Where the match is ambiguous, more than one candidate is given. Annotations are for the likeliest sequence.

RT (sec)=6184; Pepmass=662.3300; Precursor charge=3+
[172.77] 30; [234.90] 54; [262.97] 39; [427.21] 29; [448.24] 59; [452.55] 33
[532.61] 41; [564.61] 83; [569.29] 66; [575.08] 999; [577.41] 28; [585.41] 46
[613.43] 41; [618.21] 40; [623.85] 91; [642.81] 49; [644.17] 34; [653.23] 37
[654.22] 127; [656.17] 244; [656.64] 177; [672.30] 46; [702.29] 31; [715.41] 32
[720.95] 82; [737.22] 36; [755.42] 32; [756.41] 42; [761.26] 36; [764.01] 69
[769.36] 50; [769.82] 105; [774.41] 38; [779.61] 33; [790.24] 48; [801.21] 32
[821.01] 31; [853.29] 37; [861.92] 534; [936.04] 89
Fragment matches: y4 at 448.24; y6 +AV at 618.21; y7 +P at 715.41; y11 2+ at 585.41; y12 2+ +D at 642.81; y14 2+ +VG at 720.95; y15 2+ +A at 756.41; y17 2+ +PN at 861.92; y17 3+ at 575.08; b2 +DF at 262.97; b6 at 644.17; b15 2+ at 769.82; b18 3+ or y18 3+ at 623.85; precursor-H2O 3+ at 656.17
Candidate sequences:
1) DFPNAVGDTQKPPAVFGKP	99%
Modifications: none
Chemical formula: C91H137N23O27
Theoretical neutral mass: 1984.0054 Da
Mass error: -18.7 ppm
Share of listed intensity explained: 64%
From protein: Cytochrome c-552/4 domain-containing protein (dsmv_0105, S7TYL6)
Protein positions: 445-463
Taxon: Desulfococcus multivorans

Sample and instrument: Origin (species): Desulfococcus multivorans DSM 2059. Sample conditions: strain: 1be1 (DSM 2059); material: cells; extract: whole-cell lysate, tryptic digest (soluble proteins, shotgun). enzyme=trypsin. Acquired on Bruker Daltonics amaZon series. Fragment tolerance: 0.5 m/z.